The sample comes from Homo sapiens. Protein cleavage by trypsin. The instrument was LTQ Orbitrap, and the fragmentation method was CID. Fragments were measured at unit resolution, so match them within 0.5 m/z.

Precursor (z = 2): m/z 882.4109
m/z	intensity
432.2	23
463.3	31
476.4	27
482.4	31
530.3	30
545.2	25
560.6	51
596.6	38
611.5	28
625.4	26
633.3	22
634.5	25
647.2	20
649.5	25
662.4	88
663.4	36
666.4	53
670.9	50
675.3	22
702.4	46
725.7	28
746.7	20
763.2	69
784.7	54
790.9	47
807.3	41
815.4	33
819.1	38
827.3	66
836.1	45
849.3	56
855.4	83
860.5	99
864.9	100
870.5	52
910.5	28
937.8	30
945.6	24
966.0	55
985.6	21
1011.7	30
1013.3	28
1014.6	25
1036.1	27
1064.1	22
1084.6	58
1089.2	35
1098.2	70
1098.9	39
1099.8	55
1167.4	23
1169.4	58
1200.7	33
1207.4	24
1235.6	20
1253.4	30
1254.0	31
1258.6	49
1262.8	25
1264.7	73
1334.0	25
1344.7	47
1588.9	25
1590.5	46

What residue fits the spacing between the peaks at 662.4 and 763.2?
Gap of 100.8 observed, consistent with residue mass 101.0 for threonine (T).

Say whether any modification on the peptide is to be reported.
Nope.

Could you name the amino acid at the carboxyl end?
That is arginine (R).

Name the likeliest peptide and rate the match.
* FIGNYASTFTWWDR (prob. 99%)

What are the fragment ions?
432.2: b(4) | 476.4: y(3) | 662.4: y(4) | 663.4: y(4) M+1 | 666.4: b(6) | 763.2: y(5) | 910.5: y(6) | 1098.2: y(8) | 1169.4: y(9)

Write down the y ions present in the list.
y3, y4, y5, y6, y8 and y9.

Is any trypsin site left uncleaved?
Missed sites: 0.

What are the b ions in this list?
b4 and b6.

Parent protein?
Methylsterol monooxygenase 1 (MSMO1, Q15800), residues 257 to 270.